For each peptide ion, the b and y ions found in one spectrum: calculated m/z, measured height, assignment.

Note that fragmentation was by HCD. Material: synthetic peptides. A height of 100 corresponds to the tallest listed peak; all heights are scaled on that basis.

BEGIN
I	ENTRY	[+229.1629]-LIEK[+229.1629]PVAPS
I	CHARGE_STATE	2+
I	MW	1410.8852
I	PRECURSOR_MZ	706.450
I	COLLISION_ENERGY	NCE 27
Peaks
605.402 : 100 [b7 2+]
569.884 : 24 [b6 2+]
471.823 : 12 [b4 2+]
343.254 : 7 [b1]
203.103 : 6 [y2]
456.338 : 5 [b2]
470.261 : 5 [y5]
585.381 : 5 [b3]
1069.646 : 5 [y8]
942.639 : 4 [b4]
956.561 : 4 [y7]
1209.797 : 4 [b7]
653.929 : 3 [b8 2+]
827.519 : 3 [y6]
274.140 : 2 [y3]
520.349 : 2 [b5 2+]
1138.760 : 1 [b6]
END

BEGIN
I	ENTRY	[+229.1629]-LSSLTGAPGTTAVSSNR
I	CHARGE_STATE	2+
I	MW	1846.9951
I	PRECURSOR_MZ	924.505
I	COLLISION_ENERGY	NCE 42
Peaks
343.254 : 100 [b1]
517.318 : 77 [b3]
175.119 : 71 [y1]
430.286 : 71 [b2]
859.509 : 50 [b7]
788.472 : 48 [b6]
630.402 : 34 [b4]
989.501 : 27 [y10]
731.450 : 23 [b5]
463.226 : 22 [y4]
289.162 : 14 [y2]
376.194 : 14 [y3]
1117.560 : 13 [y12]
633.331 : 11 [y6]
562.294 : 10 [y5]
1218.607 : 9 [y13]
1505.755 : 8 [y16]
734.379 : 7 [y7]
1418.723 : 5 [y15]
1060.538 : 4 [y11]
1331.691 : 4 [y14]
892.448 : 3 [y9]
835.427 : 2 [y8]
1013.583 : 2 [b9]
1114.631 : 2 [b10]
1286.715 : 1 [b12]
1673.891 : 1 [b16]
END

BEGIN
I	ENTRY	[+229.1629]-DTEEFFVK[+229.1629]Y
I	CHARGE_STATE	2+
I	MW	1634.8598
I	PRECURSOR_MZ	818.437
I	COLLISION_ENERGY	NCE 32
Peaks
727.900 : 100 [b8 2+]
998.467 : 71 [b6]
539.339 : 55 [y2]
851.398 : 55 [b5]
1097.535 : 55 [b7]
704.330 : 48 [b4]
932.544 : 35 [y5]
575.287 : 33 [b3]
785.476 : 33 [y4]
345.197 : 32 [b1]
638.407 : 30 [y3]
1291.677 : 28 [y8]
1061.587 : 27 [y6]
1190.630 : 15 [y7]
446.245 : 14 [b2]
END

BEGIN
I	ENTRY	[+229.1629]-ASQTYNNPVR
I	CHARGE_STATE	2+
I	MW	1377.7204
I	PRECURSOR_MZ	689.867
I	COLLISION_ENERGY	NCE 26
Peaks
1008.495 : 100 [b7]
175.119 : 79 [y1]
1078.528 : 70 [y9]
1204.616 : 65 [b9]
301.207 : 57 [b1]
863.437 : 26 [y7]
894.452 : 26 [b6]
371.240 : 25 [y3]
516.298 : 25 [b3]
617.346 : 23 [b4]
991.496 : 23 [y8]
388.239 : 18 [b2]
762.389 : 18 [y6]
780.409 : 14 [b5]
599.326 : 13 [y5]
END

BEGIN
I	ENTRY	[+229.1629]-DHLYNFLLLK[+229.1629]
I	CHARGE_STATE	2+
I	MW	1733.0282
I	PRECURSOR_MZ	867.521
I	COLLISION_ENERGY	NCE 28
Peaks
376.276 : 100 [y1]
345.197 : 78 [b1]
595.340 : 62 [b3]
1139.703 : 57 [y7]
482.256 : 48 [b2]
602.444 : 48 [y3]
489.360 : 45 [y2]
1389.846 : 35 [y9]
976.639 : 34 [y6]
758.403 : 29 [b4]
1245.683 : 29 [b8]
1132.599 : 26 [b7]
1019.515 : 23 [b6]
872.446 : 22 [b5]
862.596 : 19 [y5]
1252.787 : 18 [y8]
1358.767 : 18 [b9]
715.528 : 17 [y4]
695.426 : 13 [y9 2+]
END

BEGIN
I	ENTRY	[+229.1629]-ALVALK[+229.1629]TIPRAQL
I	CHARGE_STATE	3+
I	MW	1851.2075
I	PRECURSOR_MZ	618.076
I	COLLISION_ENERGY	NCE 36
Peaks
634.939 : 100 [b8 2+]
578.397 : 72 [b7 2+]
776.511 : 36 [y12 2+]
527.873 : 35 [b6 2+]
719.969 : 35 [y11 2+]
301.207 : 27 [b1]
414.291 : 27 [b2]
584.352 : 27 [y5]
513.360 : 26 [b3]
670.435 : 26 [y10 2+]
798.483 : 23 [y7]
697.481 : 12 [b5]
END

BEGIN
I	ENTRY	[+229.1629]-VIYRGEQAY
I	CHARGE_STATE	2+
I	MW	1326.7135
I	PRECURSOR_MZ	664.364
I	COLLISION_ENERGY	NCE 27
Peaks
573.827 : 100 [b8 2+]
999.489 : 94 [y8]
474.279 : 73 [b6 2+]
538.309 : 57 [b7 2+]
329.239 : 55 [b1]
886.405 : 31 [y7]
182.081 : 28 [y1]
442.323 : 26 [b2]
381.247 : 22 [b4 2+]
605.386 : 20 [b3]
253.118 : 15 [y2]
723.342 : 11 [y6]
947.551 : 10 [b6]
1075.610 : 7 [b7]
409.758 : 6 [b5 2+]
761.487 : 6 [b4]
END